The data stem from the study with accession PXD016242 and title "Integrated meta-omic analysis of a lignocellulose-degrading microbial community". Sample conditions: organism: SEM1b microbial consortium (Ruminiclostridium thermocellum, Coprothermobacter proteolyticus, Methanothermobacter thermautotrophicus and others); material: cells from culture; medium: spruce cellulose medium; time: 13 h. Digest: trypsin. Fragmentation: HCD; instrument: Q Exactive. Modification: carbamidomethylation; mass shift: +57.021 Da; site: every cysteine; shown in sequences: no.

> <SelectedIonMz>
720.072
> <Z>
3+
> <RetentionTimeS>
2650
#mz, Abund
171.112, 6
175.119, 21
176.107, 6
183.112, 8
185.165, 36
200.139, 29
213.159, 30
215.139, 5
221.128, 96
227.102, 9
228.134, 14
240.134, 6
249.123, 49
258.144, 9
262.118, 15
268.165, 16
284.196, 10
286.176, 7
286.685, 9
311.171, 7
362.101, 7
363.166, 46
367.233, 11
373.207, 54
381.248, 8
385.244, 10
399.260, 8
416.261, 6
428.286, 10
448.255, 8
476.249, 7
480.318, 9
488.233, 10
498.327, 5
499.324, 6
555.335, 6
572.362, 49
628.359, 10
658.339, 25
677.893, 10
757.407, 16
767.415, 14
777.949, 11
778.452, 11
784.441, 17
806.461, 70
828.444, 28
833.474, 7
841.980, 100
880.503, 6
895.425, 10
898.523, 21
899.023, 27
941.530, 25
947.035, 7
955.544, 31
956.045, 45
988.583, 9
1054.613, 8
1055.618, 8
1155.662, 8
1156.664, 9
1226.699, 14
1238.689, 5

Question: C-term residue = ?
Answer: The residue is arginine (R).

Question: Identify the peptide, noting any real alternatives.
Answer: TFNIAGLSVSASIIPDAGLRR [high, 99%]

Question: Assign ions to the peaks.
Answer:
- y1, 175.119
- y5, 572.362
- y5++, 286.685
- y7, 784.441
- y12++, 628.359
- y13++, 677.893
- y15++, 777.949
- y16++, 806.461
- y17++, 841.980
- y18++, 898.523
- y19++, 955.544
- b2, 249.123
- b3, 363.166
- b4, 476.249
- y5-NH3, 555.335
- y7-NH3, 767.415
- y8-NH3, 880.503
- y12-NH3, 1238.689
- y17-NH3++, 833.474
- y19-NH3++, 947.035
- a2, 221.128
- a4, 448.255
- int(GL), 171.112
- int(NI-CO), 200.139
- int(NI), 228.134
- int(GLS-H2O), 240.134
- int(GLS), 258.144
- int(FN), 262.118
- int(ASII), 385.244
- y15++ iso1, 778.452
- y18++ iso1, 899.023
- y19++ iso1, 956.045

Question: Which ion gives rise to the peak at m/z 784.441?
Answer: Identity of m/z 784.441: y7 - the last 7 residues (PDAGLRR), charge 1+.

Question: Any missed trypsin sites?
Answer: 1 missed: after R20.

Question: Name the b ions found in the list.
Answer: b2, b3 and b4.